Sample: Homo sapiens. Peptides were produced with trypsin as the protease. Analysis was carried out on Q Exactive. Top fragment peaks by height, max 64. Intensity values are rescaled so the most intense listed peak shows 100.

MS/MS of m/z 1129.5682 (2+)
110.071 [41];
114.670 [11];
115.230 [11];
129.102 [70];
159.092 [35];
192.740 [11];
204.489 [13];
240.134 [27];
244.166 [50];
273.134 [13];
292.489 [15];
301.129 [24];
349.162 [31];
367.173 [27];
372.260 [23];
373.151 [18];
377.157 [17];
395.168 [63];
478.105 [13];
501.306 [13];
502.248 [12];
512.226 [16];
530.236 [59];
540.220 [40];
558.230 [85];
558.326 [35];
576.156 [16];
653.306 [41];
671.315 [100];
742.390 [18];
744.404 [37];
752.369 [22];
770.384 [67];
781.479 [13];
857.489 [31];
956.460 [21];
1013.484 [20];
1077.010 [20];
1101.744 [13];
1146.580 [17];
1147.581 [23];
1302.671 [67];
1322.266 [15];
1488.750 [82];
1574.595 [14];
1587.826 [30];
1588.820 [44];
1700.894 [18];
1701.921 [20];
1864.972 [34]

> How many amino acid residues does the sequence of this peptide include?
20 residues in total.

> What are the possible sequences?
EGAHYLVWGVSSDLWGEKPK (confidence 99%)

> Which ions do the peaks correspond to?
b6 (671.315) | b5 (558.230) | y13 (1488.750) | y1-H2O (129.102) | y12 (1302.671) | b7 (770.384) | b4 (395.168) | a5 (530.236) | y2 (244.166) | y14 iso1 (1588.820) | imm. H (110.071) | b6-H2O (653.306) | b5-H2O (540.220) | y6 (744.404) | imm. W (159.092) | y5 (558.326) | y7 (857.489) | y14 (1587.826) | a4 (367.173) | HY internal (301.129) | y10 iso1 (1147.581) | y3 (372.260) | b7-H2O (752.369) | b8 (956.460) | b9 (1013.484) | a7 (742.390) | y15 (1700.894) | WGE internal (373.151) | b4-H2O (377.157) | y10 (1146.580) | y4 (501.306) | HY-CO internal (273.134)